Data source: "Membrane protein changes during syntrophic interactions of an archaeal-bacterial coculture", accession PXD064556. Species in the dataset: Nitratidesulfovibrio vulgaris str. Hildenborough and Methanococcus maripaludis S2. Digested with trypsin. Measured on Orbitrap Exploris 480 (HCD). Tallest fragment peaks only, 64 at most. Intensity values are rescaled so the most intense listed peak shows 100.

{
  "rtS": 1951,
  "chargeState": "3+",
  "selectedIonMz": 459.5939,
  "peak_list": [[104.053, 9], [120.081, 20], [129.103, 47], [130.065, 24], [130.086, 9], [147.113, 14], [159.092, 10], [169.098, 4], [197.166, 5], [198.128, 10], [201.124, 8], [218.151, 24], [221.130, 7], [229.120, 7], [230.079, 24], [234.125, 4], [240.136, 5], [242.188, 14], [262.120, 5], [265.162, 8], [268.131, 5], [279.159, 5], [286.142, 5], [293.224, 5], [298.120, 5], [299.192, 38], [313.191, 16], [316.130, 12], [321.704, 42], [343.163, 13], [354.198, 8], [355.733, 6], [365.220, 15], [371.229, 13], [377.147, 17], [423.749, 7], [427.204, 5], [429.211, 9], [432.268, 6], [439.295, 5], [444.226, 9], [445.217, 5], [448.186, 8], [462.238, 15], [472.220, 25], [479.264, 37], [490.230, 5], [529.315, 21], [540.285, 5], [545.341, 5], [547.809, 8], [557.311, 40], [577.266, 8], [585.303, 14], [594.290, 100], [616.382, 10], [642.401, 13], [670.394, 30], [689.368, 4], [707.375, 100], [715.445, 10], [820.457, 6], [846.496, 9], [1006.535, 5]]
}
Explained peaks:
ion	m/z
y1 +K	147.113
y2 +A	218.151
y3 +F	365.220
y4 +N	479.264
y4++	240.136
y5 +D	594.290
y6 +L	707.375
y7 +I	820.457
y8 +W	1006.535
b2 +LK	242.188
b3 +E	371.229
b4 +W	557.311
b4++	279.159
b5 +I	670.394
y1-H2O	129.103
y1-NH3	130.086
y2-NH3	201.124
y4-NH3	462.238
y5-NH3	577.266
y6-H2O	689.368
b4-NH3	540.285
a4	529.315
a5	642.401
int(LD)	229.120
int(DN)	230.079
int(NF-CO)	234.125
int(NF)	262.120
int(EW-H2O)	298.120
int(EW)	316.130
int(LDN)	343.163
int(DNF)	377.147
int(KEW)	444.226
int(DNFA)	448.186
int(LDNF)	490.230
immonium F	120.081
immonium W	159.092
Best candidate: LKEWILDNFAK [99%]
Chemical formula: C66H101N15O17
Intensity explained: 69%
Bonds covered: 9 of 10
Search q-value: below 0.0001
Source protein: 3-hydroxy-3-methylglutaryl coenzyme A reductase (hmgA, Q6M131)
Residues the ladder does not order: L1-K2